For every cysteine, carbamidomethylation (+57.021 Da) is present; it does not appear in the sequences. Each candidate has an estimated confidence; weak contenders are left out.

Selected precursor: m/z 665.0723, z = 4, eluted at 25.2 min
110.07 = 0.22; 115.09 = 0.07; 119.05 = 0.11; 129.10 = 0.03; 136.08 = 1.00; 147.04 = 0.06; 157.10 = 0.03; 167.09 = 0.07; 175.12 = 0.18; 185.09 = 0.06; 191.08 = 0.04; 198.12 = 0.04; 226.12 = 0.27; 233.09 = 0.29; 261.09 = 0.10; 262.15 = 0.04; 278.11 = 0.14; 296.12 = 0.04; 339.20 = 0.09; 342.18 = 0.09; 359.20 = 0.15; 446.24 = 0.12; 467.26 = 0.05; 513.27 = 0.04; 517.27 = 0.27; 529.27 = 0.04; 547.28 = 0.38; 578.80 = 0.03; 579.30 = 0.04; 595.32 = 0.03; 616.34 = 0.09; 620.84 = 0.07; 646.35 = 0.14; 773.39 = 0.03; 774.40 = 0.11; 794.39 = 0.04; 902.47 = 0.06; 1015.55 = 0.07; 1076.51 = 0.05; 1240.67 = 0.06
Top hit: YNSCRPNM(ox)ALGHPQLQQVTSPSR (0.98)
Mods: oxidation on M8
Chemical formula: C110H177N37O36S2
Calculated monoisotopic mass: 2656.2598 Da
Precursor error: +0.1 ppm
From protein: DNA repair protein RAD52 homolog (RAD52, P43351)
Taxon: Homo sapiens
Precursor neutral mass: 2656.260 Da
Order taken from the database: Y1-N2, S3-H12, P13-Q14
Annotated peaks:
ion	m/z
Imm-Y	136.08
y5	547.28
internal PQ	226.12
Imm-H	110.07
y1	175.12
y3	359.20
b2	278.11
y6	646.35
y4	446.24
y7	774.40
b2-NH3	261.09
y3-NH3	342.18
internal PQL	339.20
y9	1015.55
y11^2	620.84
y11	1240.67
y8	902.47
internal SP	185.09
internal PQLQ	467.26
internal PQ-CO	198.12
y5-H2O	529.27
y2	262.15
internal SP-CO	157.10
internal PQLQQ	595.32

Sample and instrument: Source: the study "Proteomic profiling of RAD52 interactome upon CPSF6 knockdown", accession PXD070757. The material is from Homo sapiens. The study maps proteins that co-purify with FLAG-tagged RAD52 in HEK293T cells and asks how the interactome changes when CPSF6 is depleted by shRNA. RAD52-FLAG pulldowns from CPSF6-knockdown and control-shRNA cells are compared, with an empty-vector FLAG pulldown as background control. Conditions of this sample: strain: HEK293T; material: cells; treatment: RAD52-FLAG bait; extract: anti-FLAG immunoprecipitation. Enzymatic digestion was performed using trypsin. The spectra come from Q Exactive, and fragmentation was by HCD.